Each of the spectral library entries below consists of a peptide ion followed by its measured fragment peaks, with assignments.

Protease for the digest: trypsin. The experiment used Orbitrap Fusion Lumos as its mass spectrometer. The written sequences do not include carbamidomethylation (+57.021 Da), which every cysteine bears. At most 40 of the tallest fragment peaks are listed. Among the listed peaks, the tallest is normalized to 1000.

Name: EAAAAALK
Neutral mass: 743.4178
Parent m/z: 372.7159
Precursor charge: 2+
m/e	int	Ion
102.055	187	a1
110.060	49
115.086	414	int. AA-CO
128.070	27
129.102	390	y1-H2O
130.086	321	y1-NH3
143.081	422	int. AA
147.113	777	y1
155.081	866
157.133	107	int. AL-CO
169.097	141
173.092	429	a2
183.076	321	b2-H2O
185.128	52	int. AL
201.087	88	b2
211.144	58
214.118	819	int. AAA
226.118	207
240.134	39
242.186	104	y2-H2O
254.113	275	b3-H2O
256.165	87	int. AAL
257.161	151
260.196	728	y2
282.181	52
285.155	462	int. AAAA
297.155	152
299.207	117
325.150	287	b4-H2O
327.201	173	int. AAAL
331.233	547	y3
353.217	69
356.193	59
370.243	81
396.187	101	b5-H2O
398.239	73
402.270	1000	y4
473.307	858	y5
544.344	613	y6
615.383	72	y7
Certainty: almost certain, 99%

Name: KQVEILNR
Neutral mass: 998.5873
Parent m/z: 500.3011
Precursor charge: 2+
m/e	int	Ion
101.071	37	imm. Q
101.107	38	a1
129.102	481
175.119	96	y1
183.113	27
183.149	27
200.139	30	int. QV-CO
205.097	40
212.139	24
222.123	63
228.134	29	int. QV
239.150	108	b2-H2O
240.133	141	b2-NH3
244.165	21
257.161	65	b2
272.134	47	y2-NH3
272.170	25
289.161	39	y2
338.218	29	b3-H2O
339.202	25	b3-NH3
342.201	20	int. VEI
356.227	48	b3
357.176	21	int. QVE
385.219	30	y3-NH3
402.245	109	y3
453.232	20
482.781	55
483.278	67
515.329	207	y4
626.361	44	y5-H2O
644.371	408	y5
726.417	21	y6-NH3
743.439	1000	y6
853.486	164	y7-H2O
854.474	210	y7-NH3
871.497	705	y7
881.485	24
882.470	46
982.568	156
999.592	394	precursor
Certainty: almost certain, 99%

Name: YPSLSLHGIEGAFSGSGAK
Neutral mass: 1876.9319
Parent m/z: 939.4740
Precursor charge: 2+
m/e	int	Ion
110.071	172	imm. H
129.102	149	y1-H2O
130.086	106	y1-NH3
136.076	217	imm. Y
147.113	178	y1
218.149	105	y2
233.128	165	a2
261.123	152	b2
275.171	178	y3
280.165	158
330.145	189	b3-H2O
348.155	167	b3
362.203	152	y4
367.198	193
385.207	130	int. PSLS
419.224	240	y5
506.255	317	y6
530.257	112	b5-H2O
633.360	127
635.351	127	int. PSLSLH
653.323	237	y7
770.420	236	a7
781.381	375	y9
798.412	199	b7
855.429	126	b8
910.424	344	y10
1023.512	201	y11
1062.539	136
1076.501	130
1080.531	1000	y12
1097.559	105	b10
1217.589	998	y13
1225.612	140	b12
1330.683	133	y14
1417.707	214	y15
1529.773	99
1617.823	118	y17
1714.875	305	y18
1859.926	202
1877.937	617	precursor
Certainty: almost certain, 99%

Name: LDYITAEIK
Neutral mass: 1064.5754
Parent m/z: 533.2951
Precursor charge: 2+
m/e	int	Ion
129.102	63	y1-H2O
130.086	51	y1-NH3
136.076	882	imm. Y
147.113	137	y1
157.133	53
173.092	85	int. TA
173.128	462
183.113	245
201.123	461	a2
215.139	43	int. IT
229.118	427	b2
249.159	248	int. YI-CO
251.102	65	int. DY-CO
260.196	304	y2
277.154	84	int. YI
279.097	52	int. DY
294.181	48
302.134	314	int. TAE
346.175	71
371.228	119	y3-H2O
378.201	48	int. YIT
387.224	54
389.239	108	y3
392.181	212	b3
415.218	215	int. ITAE
459.260	75
460.275	221	y4
465.196	40
475.218	39
546.254	60
550.286	42
561.323	1000	y5
578.281	127
674.407	531	y6
693.306	88
722.372	37
809.402	42
837.471	776	y7
866.424	350
952.497	603	y8
Certainty: almost certain, 99%